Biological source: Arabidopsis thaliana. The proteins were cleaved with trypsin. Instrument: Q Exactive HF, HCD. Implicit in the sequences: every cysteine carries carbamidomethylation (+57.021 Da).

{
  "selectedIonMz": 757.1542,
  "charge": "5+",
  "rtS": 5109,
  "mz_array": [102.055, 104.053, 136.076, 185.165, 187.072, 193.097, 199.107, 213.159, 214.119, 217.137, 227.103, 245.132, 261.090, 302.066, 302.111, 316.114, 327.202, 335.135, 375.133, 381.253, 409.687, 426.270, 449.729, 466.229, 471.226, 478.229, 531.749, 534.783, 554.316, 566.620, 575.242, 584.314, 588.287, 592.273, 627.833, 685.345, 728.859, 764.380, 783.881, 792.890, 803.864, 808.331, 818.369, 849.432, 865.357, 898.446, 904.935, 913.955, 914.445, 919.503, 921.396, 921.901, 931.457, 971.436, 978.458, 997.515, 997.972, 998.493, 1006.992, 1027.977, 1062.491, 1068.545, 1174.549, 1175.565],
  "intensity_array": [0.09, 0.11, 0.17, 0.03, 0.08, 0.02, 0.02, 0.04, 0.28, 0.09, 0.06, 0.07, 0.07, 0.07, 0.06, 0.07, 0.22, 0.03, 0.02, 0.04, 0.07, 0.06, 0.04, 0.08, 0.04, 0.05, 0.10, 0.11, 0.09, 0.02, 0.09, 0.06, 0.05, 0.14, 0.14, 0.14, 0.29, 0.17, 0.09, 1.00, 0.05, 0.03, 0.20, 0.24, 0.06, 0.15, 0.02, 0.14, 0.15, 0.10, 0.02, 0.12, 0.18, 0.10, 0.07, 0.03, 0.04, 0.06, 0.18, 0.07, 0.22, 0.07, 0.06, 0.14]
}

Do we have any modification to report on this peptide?
No modification to report.

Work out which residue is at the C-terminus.
K = lysine.

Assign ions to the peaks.
102.06,imm(E)
104.05,imm(M)
136.08,imm(Y)
187.07,int(GE)
217.14,int(IM-CO)
227.10,b2-NH3
245.13,int(IM)
261.09,int(ME)
316.11,int(GEE)
327.20,int(VAVG)
335.14,int(NGY)
375.13,int(MEN)
409.69,b7^2
449.73,y8^2
466.23,b8^2
471.23,int(PEIM)
478.23,b4
531.75,b9^2
534.78,y10^2
554.32,y4
566.62,y17^3
575.24,b5-NH3
584.31,y11^2
588.29,b10^2
592.27,b5
627.83,y12^2
685.35,y13^2
728.86,y14^2
764.38,y15^2
783.88,y16-H2O^2
792.89,y16^2
803.86,b14^2
818.37,b7
849.43,y17^2
898.45,y8
904.94,y18-H2O^2
913.96,y18^2
931.46,b8
997.52,y9
997.97,y20-H2O^2
1006.99,y20^2
1062.49,b9
1068.55,y10
1175.57,b10

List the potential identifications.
{"DKYANPEIMIMENGYGEELGASDSVAVGTADHNRK": "99%"}

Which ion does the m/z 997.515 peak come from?
The identity of the m/z 997.515 peak is y9: the last 9 residues (VGTADHNRK), charge 1+.